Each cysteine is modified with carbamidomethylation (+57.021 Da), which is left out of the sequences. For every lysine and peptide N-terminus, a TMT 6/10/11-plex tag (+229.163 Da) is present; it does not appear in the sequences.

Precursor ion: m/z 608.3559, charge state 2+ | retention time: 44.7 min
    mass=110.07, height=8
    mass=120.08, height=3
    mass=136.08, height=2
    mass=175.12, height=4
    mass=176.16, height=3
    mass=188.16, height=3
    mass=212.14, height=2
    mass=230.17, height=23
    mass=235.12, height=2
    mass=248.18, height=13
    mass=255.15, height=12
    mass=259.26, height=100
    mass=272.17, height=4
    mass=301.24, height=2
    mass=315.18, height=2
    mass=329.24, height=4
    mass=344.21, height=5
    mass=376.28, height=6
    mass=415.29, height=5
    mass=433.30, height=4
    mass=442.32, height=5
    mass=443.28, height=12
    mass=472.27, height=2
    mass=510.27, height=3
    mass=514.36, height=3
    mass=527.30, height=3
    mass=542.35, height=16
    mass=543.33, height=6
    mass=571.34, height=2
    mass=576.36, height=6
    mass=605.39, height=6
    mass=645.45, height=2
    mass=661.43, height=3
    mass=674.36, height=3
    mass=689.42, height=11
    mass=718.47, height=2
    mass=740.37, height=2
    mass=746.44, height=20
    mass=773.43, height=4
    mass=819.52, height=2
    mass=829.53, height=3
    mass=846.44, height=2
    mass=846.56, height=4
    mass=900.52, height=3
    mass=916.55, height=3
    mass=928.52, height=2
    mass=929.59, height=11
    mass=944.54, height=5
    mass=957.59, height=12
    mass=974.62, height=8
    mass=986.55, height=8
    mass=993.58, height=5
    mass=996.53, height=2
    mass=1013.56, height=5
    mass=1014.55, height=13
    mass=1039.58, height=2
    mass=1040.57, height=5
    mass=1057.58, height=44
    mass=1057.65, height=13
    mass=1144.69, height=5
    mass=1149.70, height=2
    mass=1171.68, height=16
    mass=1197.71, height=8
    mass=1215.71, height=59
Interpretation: GGVVFGPTPR (high)
Elemental formula: C53[13C]4H91N14[15N]O14 | Calculated monoisotopic mass: 1214.6974 Da | Source protein: Large ribosomal subunit protein uL4 (rplD, P42921) | Residues: 86-95 | Organism: Bacillus subtilis | Neutral mass: 1214.697 Da | Order taken from the database: G1-G2, P7-T8
Marked peaks:
  175.12 y1 +R
  272.17 y2 +P
  527.30 y5 +GPT
  674.36 y6 +F
  773.43 y7 +V
  344.21 b2 +GG
  443.28 b3 +V
  542.35 b4 +V
  689.42 b5 +F
  746.44 b6 +G
  944.54 b8 +PT
  255.15 y2-NH3
  510.27 y5-NH3
  415.29 a3
  514.36 a4
  661.43 a5
  916.55 a8
  1215.71 p
  120.08 imm. F
  230.17 cleaved tag

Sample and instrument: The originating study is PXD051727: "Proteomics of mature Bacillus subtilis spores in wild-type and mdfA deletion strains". Sample origin: Bacillus subtilis PY79. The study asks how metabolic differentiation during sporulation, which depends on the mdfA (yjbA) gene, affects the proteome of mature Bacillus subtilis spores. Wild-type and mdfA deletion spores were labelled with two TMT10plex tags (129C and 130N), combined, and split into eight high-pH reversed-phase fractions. Experimental condition: strain: PY79; material: mature spores; extract: high pH reversed-phase peptide fraction; fraction: 6. Digested with trypsin. The mass spectrometer used for acquisition was Orbitrap Fusion.